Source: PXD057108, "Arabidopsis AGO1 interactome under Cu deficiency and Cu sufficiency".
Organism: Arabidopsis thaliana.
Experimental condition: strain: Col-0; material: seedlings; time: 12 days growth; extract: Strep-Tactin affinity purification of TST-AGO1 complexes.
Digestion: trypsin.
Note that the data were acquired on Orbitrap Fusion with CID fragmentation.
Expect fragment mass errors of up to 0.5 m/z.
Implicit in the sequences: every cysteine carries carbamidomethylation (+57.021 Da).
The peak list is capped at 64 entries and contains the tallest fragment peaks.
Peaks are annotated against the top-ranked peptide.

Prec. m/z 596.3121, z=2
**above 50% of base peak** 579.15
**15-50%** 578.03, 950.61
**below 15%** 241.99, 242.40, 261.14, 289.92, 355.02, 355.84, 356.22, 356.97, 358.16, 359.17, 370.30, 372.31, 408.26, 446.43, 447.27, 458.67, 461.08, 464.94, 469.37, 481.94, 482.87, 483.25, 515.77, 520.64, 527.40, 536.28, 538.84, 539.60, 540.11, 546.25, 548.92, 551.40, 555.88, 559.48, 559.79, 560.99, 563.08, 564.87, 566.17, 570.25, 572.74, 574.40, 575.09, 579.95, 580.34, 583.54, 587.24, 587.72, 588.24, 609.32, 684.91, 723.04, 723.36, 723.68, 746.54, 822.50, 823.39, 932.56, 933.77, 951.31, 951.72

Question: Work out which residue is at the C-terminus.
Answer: Lysine (K).

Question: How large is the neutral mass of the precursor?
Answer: Subtract 1.00728 from the m/z and multiply the result by 2: 1190.610 Da.

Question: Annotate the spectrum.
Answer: b2 242.40; y4 446.43; b4 469.37; b5 583.54; precursor-H2O++ 587.24; y5 609.32; y6 723.36; b6 746.54; y7 822.50; y7 iso1 823.39; y8 950.61

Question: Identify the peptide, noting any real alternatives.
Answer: LQQVNYNQGK
Probability correct: 0.99